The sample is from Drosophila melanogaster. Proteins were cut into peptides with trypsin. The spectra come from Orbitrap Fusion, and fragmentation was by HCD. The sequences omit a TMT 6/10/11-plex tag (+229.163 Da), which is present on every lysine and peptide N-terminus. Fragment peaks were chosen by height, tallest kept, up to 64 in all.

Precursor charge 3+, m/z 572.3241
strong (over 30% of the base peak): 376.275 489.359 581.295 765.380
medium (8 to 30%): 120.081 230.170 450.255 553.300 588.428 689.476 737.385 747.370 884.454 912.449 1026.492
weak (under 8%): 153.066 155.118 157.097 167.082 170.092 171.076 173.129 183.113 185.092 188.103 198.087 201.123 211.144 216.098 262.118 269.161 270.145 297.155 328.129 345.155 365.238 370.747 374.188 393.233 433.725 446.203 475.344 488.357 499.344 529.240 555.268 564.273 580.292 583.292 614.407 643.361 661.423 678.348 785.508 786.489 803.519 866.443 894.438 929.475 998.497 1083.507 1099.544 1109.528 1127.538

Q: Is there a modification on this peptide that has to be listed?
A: No, none to report.

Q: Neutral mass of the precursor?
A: Evaluating 3 × (m/z − 1.00728) gives 1713.950 Da.

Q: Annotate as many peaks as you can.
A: 489.36 -> y2, 581.30 -> b3, 376.28 -> y1, 765.38 -> b5, 120.08 -> imm. F, 747.37 -> b5-H2O, 588.43 -> y3, 450.26 -> b2, 912.45 -> b6, 230.17 -> intact tag, 553.30 -> a3, 884.45 -> a6, 689.48 -> y4, 737.39 -> a5, 1026.49 -> b7, 198.09 -> int(NT-H2O), 1109.53 -> b8-H2O, 216.10 -> int(NT), 393.23 -> b1, 803.52 -> y5, 785.51 -> y5-H2O, 262.12 -> int(FN), 173.13 -> int(TV-CO), 446.20 -> int(PSFN), 786.49 -> y5-NH3, 894.44 -> b6-H2O, 167.08 -> int(PS-H2O), 185.09 -> int(PS), 1127.54 -> b8, 678.35 -> b4, 365.24 -> a1, 183.11 -> int(TV-H2O), 157.10 -> int(PS-CO), 188.10 -> int(NT-CO), 201.12 -> int(TV), 1099.54 -> a8, 998.50 -> a7

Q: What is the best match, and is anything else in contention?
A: YGMPSFNTVLK
Probability correct: 0.99

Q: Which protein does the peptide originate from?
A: RE10908p (Dmel\CG8613, Q5BIA9), residues 203 to 213 (not unique: other genes encoding it, 1).

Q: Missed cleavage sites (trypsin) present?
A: Missed cleavages: none.

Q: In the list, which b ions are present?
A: b1, b2, b3, b4, b5, b6, b7 and b8.

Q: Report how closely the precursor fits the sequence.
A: From the calculated m/z, 572.3249, an error of -1.4 ppm follows.